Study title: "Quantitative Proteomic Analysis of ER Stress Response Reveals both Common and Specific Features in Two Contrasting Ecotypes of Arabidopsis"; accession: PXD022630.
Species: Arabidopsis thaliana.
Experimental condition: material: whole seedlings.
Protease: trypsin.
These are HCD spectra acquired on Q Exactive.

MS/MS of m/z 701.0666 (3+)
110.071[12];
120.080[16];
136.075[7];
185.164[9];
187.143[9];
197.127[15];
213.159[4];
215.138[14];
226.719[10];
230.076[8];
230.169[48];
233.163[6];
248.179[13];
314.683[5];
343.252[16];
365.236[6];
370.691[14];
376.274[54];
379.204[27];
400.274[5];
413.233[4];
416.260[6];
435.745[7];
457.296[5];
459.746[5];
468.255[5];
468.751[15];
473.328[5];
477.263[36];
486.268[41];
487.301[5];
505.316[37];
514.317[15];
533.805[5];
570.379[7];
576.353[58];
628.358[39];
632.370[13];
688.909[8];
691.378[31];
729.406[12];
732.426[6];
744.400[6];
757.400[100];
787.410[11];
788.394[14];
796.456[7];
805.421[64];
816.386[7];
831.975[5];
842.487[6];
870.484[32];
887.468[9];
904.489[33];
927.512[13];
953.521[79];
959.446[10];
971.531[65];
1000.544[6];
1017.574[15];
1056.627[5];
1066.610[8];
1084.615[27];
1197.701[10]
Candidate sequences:
1. [TMT6plex]-IGNNEITILVNDAEK[TMT6plex] | almost certain
Molecular formula: C86[13C]8H159N21[15N]2O30; Calculated monoisotopic mass: 2100.1832 Da; Explained intensity: 72%; Cleavages seen: 14 of 14; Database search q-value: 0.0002; Protein match: ATP synthase epsilon chain, chloroplastic (atpE, P09468); Location: 69-83; Taxon: Arabidopsis thaliana; Measured neutral mass: 2100.178 Da; Order not fixed by the main ion series: none
Assignments:
376.274	y1
505.316	y2
576.353	y3
691.378	y4
805.421	y5
904.489	y6
1017.574	y7
343.252	b1
400.274	b2
514.317	b3
628.358	b4
757.400	b5
870.484	b6
971.531	b7
1084.615	b8
1197.701	b9
487.301	y2-H2O
787.410	y5-H2O
788.394	y5-NH3
887.468	y6-NH3
1000.544	y7-NH3
953.521	b7-H2O
1066.610	b8-H2O
729.406	a5
842.487	a6
1056.627	a8
185.164	int LV-CO
187.143	int IT-CO
197.127	int IT-H2O
213.159	int LV
215.138	int IT
230.076	int ND
230.169	cleaved tag